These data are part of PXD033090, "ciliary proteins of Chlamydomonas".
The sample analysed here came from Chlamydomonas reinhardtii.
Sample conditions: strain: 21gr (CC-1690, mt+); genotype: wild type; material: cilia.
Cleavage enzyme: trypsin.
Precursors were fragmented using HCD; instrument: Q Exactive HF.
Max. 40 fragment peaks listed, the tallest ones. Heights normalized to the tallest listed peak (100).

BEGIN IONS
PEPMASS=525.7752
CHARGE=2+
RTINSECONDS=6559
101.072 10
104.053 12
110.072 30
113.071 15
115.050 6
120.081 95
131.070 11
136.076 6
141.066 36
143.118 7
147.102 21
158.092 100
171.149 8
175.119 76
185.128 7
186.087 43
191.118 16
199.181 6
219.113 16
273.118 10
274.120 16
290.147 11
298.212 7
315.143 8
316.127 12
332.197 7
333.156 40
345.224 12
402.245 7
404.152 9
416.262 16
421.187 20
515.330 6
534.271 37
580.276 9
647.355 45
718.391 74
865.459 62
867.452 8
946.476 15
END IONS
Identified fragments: 175.119 y1; 290.147 y2; 421.187 y3; 534.271 y4; 647.355 y5; 718.391 y6; 865.459 y7; 186.087 b2; 333.156 b3; 273.118 y2-17; 315.143 b3-18; 316.127 b3-17; 158.092 a2; 185.128 int(AL); 191.118 int(AF-28); 219.113 int(AF); 298.212 int(ALL); 332.197 int(FAL); 104.053 M immonium; 120.081 F immonium
Peptide call: NAFALLMDR (99%)
Chemical formula: C46H75N13O13S; Calculated monoisotopic mass: 1049.5328 Da; Error: +2.9 ppm; Explained intensity: 73%; Protein match: Flagellar associated protein (CHLRE_03g146587v5, A8J2V7); Protein positions: 145-153; Taxon: Chlamydomonas reinhardtii; Neutral mass: 1049.536 Da; Order taken from the database: N1-A2